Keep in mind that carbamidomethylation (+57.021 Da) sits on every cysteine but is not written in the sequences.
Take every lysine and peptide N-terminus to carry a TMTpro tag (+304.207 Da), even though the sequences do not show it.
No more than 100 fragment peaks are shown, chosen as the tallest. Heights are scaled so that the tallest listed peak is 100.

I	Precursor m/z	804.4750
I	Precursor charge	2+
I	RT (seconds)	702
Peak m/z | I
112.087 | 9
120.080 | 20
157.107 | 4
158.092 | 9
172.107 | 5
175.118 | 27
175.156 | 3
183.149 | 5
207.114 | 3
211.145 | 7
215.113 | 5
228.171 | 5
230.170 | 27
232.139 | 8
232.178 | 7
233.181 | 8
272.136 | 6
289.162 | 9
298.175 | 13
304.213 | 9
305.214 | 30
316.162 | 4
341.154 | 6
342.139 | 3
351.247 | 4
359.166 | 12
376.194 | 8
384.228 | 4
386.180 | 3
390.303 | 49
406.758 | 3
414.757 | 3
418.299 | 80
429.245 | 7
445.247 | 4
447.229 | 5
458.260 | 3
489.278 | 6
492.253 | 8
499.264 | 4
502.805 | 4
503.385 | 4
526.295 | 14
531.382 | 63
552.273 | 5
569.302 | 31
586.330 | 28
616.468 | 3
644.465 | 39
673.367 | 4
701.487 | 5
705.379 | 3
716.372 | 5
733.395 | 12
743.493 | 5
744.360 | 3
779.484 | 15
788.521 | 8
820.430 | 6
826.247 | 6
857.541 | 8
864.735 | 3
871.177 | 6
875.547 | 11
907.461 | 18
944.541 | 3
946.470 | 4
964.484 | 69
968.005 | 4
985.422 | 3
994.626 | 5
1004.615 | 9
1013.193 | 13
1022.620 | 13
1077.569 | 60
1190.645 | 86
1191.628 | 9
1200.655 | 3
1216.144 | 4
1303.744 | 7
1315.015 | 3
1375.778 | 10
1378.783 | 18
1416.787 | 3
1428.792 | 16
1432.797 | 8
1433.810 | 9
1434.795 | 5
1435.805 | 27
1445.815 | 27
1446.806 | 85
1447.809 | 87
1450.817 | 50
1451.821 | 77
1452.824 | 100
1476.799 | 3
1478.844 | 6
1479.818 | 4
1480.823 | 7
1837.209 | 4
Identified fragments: [(175.118, "y1"), (232.139, "y2"), (289.162, "y3"), (376.194, "y4"), (489.278, "y5"), (586.330, "y6"), (733.395, "y7"), (820.430, "y8"), (907.461, "y9"), (964.484, "y10"), (1077.569, "y11"), (1190.645, "y12"), (418.299, "b1"), (531.382, "b2"), (644.465, "b3"), (701.487, "b4"), (788.521, "b5"), (875.547, "b6"), (1022.620, "b7"), (157.107, "y1-18"), (158.092, "y1-17"), (215.113, "y2-17"), (272.136, "y3-17"), (359.166, "y4-17"), (569.302, "y6-17"), (716.372, "y7-17"), (946.470, "y10-18"), (857.541, "b6-18"), (1004.615, "b7-18"), (390.303, "a1"), (503.385, "a2"), (616.468, "a3"), (994.626, "a7"), (183.149, "internal-PL-28"), (211.145, "internal-PL"), (298.175, "internal-PLS"), (445.247, "internal-SFPL"), (112.087, "immonium R-17"), (120.080, "immonium F"), (305.214, "tag ion")]
Proposed sequence: ILIGSSFPLSGGR
Conf.: secure
Theoretical neutral mass: 1606.9367 Da
Precursor mass error: -0.8 ppm
Matched intensity: 50%
Bond coverage: 12 of 12
Protein match: Protein-arginine deiminase type-2 (PADI2, Q9Y2J8)
Protein positions: 429-441
Protein's organism: Homo sapiens
Residues the ladder does not order: none

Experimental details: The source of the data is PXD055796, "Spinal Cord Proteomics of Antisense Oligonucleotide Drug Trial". The sample analysed here came from Homo sapiens. Sample conditions: run type: fraction series; material: spinal cord tissue; extract: high-pH reversed-phase peptide fraction; fraction: 43. Cleaved with trypsin. Measured on Orbitrap Astral (HCD).